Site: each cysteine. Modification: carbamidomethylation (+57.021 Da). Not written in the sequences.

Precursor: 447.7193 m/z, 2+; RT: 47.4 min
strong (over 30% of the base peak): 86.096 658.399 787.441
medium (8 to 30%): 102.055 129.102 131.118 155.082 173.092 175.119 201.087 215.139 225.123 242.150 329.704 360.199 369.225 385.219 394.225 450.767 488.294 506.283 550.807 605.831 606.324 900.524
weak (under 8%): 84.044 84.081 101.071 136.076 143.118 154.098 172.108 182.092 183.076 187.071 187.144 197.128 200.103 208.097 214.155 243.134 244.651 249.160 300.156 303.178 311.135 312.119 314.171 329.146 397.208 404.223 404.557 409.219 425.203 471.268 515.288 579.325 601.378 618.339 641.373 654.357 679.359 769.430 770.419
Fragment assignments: none
Assignment: no reliable match
Measured neutral mass: 893.424 Da

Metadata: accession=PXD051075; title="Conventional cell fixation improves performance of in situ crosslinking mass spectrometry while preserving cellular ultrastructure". Species listed for the study: Escherichia coli and Homo sapiens. Recorded for this sample: strain: A549; material: cells; treatment: no fixation; dose: 1 mM labeling reagent; time: 30 min labeling; medium: Ham's F-12K with 10% FBS. Protease used: trypsin. Precursors were fragmented using HCD; instrument: Orbitrap Eclipse.